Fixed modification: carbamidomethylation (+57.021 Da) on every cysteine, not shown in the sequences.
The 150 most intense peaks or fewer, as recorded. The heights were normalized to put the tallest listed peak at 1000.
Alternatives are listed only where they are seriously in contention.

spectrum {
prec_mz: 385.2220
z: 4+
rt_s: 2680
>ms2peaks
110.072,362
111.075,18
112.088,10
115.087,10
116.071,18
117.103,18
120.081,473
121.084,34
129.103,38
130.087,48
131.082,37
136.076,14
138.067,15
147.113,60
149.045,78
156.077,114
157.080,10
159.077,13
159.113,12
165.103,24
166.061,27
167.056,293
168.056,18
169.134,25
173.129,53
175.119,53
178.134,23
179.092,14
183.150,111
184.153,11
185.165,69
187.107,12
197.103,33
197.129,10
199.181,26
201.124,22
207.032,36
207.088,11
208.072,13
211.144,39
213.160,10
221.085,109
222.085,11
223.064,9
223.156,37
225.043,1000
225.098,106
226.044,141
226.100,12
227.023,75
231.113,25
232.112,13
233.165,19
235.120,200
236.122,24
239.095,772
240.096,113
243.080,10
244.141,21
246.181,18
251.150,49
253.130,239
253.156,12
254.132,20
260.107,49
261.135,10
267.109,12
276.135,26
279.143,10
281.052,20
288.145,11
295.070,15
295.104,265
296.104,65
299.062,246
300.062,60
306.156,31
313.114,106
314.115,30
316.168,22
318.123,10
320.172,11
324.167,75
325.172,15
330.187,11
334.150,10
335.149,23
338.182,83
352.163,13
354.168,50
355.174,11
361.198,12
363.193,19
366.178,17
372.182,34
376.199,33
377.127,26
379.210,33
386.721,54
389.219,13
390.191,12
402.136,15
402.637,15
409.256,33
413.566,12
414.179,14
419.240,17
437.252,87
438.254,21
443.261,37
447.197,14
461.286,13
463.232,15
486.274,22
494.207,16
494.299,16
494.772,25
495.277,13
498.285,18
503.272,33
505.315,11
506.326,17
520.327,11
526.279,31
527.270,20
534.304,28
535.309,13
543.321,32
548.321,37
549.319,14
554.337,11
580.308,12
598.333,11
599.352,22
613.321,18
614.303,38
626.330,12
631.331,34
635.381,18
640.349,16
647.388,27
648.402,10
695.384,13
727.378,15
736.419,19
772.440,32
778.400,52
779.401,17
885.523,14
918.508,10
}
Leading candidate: IVSHLPLFQLHPH (0.98)
Modifications: none
Formula: C74H112N20O16
Theoretical neutral mass: 1536.8565 Da
Precursor mass error: +1.5 ppm
Bond coverage: 11 of 12
Measured neutral mass: 1536.859 Da
Termini: one end was not made by the enzyme
Fragment ions:
120.081,Imm-F
110.072,Imm-H
253.130,y2
235.120,y2-H2O
156.077,y1
437.252,b4
338.182,internal-SHL
324.167,internal-VSH
185.165,a2
778.400,y6
614.303,y5-NH3
121.084,Imm-F isotope
631.331,y5
503.272,y4
409.256,a4
379.210,internal-QLH
306.156,internal-VSH-H2O
526.279,internal-FQLH
647.388,b6
494.772,y8 2+
236.122,y2-H2O isotope
599.352,internal-PLFQL
486.274,internal-PLFQ
316.168,y5 2+
438.254,b4 isotope
254.132,y2 isotope
736.419,internal-PLFQLH
111.075,Imm-H isotope
419.240,b4-H2O
779.401,y6 isotope
138.067,y1-H2O
325.172,internal-VSH isotope
461.286,internal-HLPL
495.277,y8 2+ isotope
389.219,internal-LFQ
390.191,y3
413.566,y10 3+
320.172,internal-SHL-H2O
330.187,y8 3+
213.160,b2
157.080,y1 isotope

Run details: Proteolysis was carried out with trypsin. Fragmentation method: HCD.